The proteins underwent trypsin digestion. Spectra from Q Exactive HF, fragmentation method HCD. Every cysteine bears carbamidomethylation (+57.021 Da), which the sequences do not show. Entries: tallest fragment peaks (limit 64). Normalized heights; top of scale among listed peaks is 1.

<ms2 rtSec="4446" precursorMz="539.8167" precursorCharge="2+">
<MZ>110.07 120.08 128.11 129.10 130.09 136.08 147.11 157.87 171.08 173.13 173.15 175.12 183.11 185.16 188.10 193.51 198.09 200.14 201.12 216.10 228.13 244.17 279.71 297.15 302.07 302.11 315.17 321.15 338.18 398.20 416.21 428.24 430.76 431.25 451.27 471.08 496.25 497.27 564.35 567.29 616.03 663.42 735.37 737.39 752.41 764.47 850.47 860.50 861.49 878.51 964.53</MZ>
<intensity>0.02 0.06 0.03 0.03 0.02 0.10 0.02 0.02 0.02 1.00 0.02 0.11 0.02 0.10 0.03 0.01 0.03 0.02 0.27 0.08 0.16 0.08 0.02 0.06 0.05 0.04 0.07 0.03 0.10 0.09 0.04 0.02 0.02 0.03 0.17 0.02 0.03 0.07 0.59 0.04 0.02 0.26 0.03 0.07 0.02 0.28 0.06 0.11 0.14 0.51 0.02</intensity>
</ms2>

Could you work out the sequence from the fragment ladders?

With m/z 539.8167 and charge 2+, the precursor has a neutral mass of 1077.619 Da.

Here is the y series, read from the C-terminus and starting from water plus a proton (19.018):
y1 175.12: +156.10 = R
y2 338.18: +163.06 = Y
y3 451.27: +113.09 = L/I
y4 564.35: +113.08 = L/I
y5 663.42: +99.07 = V
y6 764.47: +101.05 = T
y7 878.51: +114.04 = N
Subtract the last y ion from the whole peptide (MH+): 200.12 = a gap that may be L/I + S, or T + V (this step gives no order)

b ladder (N-terminus first), start = proton (1.007):
b2 201.12: +200.11 = a gap that may be L/I + S, or T + V (this step gives no order)
b3 315.17: +114.05 = N
b4 416.21: +101.04 = T

Combined: (200.11 Da)NTVLLYR. These steps give only the mass of each gap. Mass does not tell L from I, so L stands for either.

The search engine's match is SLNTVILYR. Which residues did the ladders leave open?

200.11: SL, 200.116 by calculation
The whole peptide comes to 1077.618 Da, against 1077.619 measured.

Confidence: almost certain, 99%
Fragment ions:
mz,ion
175.12,y1
338.18,y2
451.27,y3
564.35,y4
663.42,y5
764.47,y6
878.51,y7
201.12,b2
315.17,b3
416.21,b4
321.15,y2-NH3
860.50,y7-H2O
861.49,y7-NH3
430.76,y7-H2O²⁺
431.25,y7-NH3²⁺
183.11,b2-H2O
297.15,b3-H2O
398.20,b4-H2O
497.27,b5-H2O
173.13,a2
188.10,int. NT-CO
198.09,int. NT-H2O
200.14,int. LN-CO
216.10,int. NT
228.13,int. LN
136.08,immonium Y